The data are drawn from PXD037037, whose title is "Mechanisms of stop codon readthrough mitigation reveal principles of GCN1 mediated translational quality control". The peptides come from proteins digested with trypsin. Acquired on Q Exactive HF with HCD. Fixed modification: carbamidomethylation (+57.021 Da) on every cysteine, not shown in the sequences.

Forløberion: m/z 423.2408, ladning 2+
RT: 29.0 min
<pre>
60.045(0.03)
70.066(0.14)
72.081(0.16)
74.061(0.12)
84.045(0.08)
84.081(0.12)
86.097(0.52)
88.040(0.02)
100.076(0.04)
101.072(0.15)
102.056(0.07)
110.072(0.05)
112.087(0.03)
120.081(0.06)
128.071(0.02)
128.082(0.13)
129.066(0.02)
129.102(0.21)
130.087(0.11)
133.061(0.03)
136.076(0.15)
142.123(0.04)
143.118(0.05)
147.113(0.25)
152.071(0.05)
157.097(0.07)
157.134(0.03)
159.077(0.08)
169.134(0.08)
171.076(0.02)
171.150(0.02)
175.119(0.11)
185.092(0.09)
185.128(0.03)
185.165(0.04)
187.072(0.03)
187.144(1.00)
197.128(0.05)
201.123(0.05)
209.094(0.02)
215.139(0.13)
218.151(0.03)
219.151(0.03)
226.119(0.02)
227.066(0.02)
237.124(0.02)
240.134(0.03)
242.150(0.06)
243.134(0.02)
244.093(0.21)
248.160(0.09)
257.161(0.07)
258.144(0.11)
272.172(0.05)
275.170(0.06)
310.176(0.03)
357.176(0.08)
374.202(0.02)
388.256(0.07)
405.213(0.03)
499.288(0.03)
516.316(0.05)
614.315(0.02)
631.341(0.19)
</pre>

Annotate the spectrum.
a2	187.14
immonium L/I	86.10
y1	147.11
int(DQ)	244.09
y1-H2O	129.10
y5	631.34
immonium Q	101.07
b2	215.14
immonium K-NH3	84.08
a1	74.06
y1-NH3	130.09
y2-NH3	258.14
int(IDQ)	357.18
immonium Q-NH3	84.05
y3	388.26
y2-H2O	257.16
y2	275.17
int(QL)	242.15
b2-H2O	197.13
y4	516.32
y4-NH3	499.29
immonium D	88.04
y5-NH3	614.32

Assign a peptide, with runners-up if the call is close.
* TIDQLQK	very high, 99%

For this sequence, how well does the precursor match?
The deviation from the calculated m/z of 423.2400 is +1.9 ppm.

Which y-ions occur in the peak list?
y1, y2, y3, y4 and y5.

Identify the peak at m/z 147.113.
m/z 147.113 represents y1, namely the last residue (K), charge 1+.